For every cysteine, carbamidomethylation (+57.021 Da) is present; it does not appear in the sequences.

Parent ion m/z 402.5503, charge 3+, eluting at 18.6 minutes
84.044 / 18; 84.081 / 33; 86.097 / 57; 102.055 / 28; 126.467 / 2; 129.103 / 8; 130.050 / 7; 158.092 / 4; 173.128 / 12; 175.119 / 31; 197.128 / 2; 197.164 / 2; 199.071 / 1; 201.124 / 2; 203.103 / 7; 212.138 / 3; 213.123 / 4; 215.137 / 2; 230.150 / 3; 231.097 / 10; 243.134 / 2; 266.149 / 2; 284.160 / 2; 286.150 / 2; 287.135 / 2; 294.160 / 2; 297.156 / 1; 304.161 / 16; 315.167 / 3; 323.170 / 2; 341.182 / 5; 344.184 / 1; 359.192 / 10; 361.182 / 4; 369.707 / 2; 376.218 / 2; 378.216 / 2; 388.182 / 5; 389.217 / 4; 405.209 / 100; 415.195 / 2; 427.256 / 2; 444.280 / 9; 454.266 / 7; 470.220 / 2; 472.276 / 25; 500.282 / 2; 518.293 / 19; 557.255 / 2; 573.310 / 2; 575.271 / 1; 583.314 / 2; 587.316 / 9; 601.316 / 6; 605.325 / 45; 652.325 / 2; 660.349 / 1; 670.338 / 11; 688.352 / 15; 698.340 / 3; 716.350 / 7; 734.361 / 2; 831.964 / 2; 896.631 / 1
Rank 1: KTEIESLTER (confident, 99%)
Chemical formula: C50H88N14O20
Precursor mass error: -0.7 ppm
Explained intensity: 89%
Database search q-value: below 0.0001
Protein match: GRIP domain-containing protein (SMACR_06837, A0A8S8ZL06)
Position in protein: 376-385
Species: Sordaria macrospora
Precursor neutral mass: 1204.629 Da
Order not fixed by the main ion series: K1-T2
Identified fragments:
m/z 405.209: y3
m/z 86.097: Imm-L/I
m/z 605.325: y5
m/z 84.081: Imm-K-NH3
m/z 175.119: y1
m/z 102.055: Imm-E
m/z 472.276: b4
m/z 518.293: y4
m/z 84.044: Imm-E-H2O
m/z 304.161: y2
m/z 688.352: b6
m/z 173.128: internal-SL-CO
m/z 670.338: b6-H2O
m/z 359.192: b3
m/z 231.097: internal-TE
m/z 587.316: y5-H2O
m/z 444.280: a4
m/z 454.266: b4-H2O
m/z 716.350: y6-H2O
m/z 203.103: internal-TE-CO
m/z 601.316: b5
m/z 388.182: y3-NH3
m/z 341.182: b3-H2O
m/z 213.123: b2-NH3
m/z 158.092: y1-NH3
m/z 230.150: b2
m/z 212.138: b2-H2O
m/z 500.282: y4-H2O
m/z 583.314: b5-H2O
m/z 243.134: internal-EI
m/z 287.135: y2-NH3
m/z 201.124: internal-SL
m/z 286.150: y2-H2O
m/z 734.361: y6
m/z 294.160: y5-H2O(2+)
m/z 197.128: internal-LT-H2O
m/z 215.137: internal-LT
m/z 344.184: internal-TEI

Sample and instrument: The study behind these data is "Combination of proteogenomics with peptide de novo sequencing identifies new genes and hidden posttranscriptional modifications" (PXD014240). Species sampled: Sordaria macrospora. Sample details: strain: R19027 (wild type); genotype: wild type; genome: PRJNA391581; material: mycelium; time: 7 days; medium: BMM liquid medium; method: trypsin digestion, pH 8. Enzymatic digestion was performed using trypsin.